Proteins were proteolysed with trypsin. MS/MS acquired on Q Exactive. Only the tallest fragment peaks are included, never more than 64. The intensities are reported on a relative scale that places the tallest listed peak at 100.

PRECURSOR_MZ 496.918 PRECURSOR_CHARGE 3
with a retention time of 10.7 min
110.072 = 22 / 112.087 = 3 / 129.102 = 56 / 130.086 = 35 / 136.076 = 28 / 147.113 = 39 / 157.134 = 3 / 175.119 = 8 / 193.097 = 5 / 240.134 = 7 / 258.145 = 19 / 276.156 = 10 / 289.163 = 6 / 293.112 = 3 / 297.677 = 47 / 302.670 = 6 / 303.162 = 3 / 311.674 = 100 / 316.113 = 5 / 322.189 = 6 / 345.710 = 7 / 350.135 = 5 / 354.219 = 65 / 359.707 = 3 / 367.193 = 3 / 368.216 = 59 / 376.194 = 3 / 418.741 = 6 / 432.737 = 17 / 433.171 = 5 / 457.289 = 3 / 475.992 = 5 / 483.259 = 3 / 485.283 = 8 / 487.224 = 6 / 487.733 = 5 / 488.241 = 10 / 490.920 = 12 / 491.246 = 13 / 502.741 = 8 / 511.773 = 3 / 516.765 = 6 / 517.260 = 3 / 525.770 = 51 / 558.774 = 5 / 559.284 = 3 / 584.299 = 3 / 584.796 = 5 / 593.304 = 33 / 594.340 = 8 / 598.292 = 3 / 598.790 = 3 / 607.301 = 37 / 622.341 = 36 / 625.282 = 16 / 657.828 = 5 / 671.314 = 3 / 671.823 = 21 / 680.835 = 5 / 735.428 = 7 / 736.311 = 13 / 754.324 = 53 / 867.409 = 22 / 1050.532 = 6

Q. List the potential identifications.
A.
* RKAEHIEEGYEK | confident

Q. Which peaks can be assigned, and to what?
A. immonium H (110.072) | immonium R-NH3 (112.087) | y1-H2O (129.102) | y1-NH3 (130.086) | immonium Y (136.076) | y1 (147.113) | y2-H2O (258.145) | y2 (276.156) | int(YE) (293.112) | b5-H2O++ (302.670) | b5-NH3++ (303.162) | b5++ (311.674) | int(EEG) (316.113) | int(EGY) (350.135) | b6-NH3++ (359.707) | b6++ (368.216) | b7++ (432.737) | a4 (457.289) | b4 (485.283) | p-H2O+++ (490.920) | p-NH3+++ (491.246) | y8++ (502.741) | b9-H2O++ (516.765) | b9-NH3++ (517.260) | b9++ (525.770) | b10-H2O++ (598.292) | b10-NH3++ (598.790) | b10++ (607.301) | b5 (622.341) | y5 (625.282) | b11++ (671.823) | b6 (735.428) | y6-H2O (736.311) | y6 (754.324) | y7 (867.409) | b9 (1050.532)

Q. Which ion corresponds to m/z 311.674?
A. Identity of m/z 311.674: b5++ - the first 5 residues (RKAEH), charge 2+.

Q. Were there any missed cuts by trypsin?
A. Yes, 2; the enzyme did not cut after R1 and K2.

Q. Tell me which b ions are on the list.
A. b4, b5, b6, b7, b9, b10 and b11.